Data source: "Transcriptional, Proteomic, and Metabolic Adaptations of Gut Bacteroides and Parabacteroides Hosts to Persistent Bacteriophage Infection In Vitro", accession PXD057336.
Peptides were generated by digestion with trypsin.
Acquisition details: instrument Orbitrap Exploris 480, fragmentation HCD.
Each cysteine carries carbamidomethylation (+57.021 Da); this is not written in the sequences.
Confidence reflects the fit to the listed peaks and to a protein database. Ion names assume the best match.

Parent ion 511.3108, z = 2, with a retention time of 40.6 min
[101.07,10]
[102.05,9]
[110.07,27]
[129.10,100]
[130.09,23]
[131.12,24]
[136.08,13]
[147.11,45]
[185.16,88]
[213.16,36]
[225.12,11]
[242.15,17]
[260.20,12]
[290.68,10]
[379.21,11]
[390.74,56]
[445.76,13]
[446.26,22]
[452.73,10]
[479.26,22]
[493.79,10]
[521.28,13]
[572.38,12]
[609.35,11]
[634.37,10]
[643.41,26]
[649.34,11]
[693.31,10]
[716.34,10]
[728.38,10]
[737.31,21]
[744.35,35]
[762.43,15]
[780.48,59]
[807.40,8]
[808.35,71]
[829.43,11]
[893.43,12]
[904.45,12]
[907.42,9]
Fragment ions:
y1	147.11
y2	260.20
y5	572.38
y6	643.41
y7++	390.74
b2	242.15
b3	379.21
b5	521.28
b6	649.34
b7	762.43
y1-H2O	129.10
y1-NH3	130.09
y8-NH3++	446.26
b2-NH3	225.12
imm Q	101.07
imm H	110.07
Best candidate: LQHAAQLLK - 99%
Error: -0.9 ppm
Share of listed intensity explained: 44%
Bonds covered: 7 of 8
Order not fixed by the main ion series: L1-Q2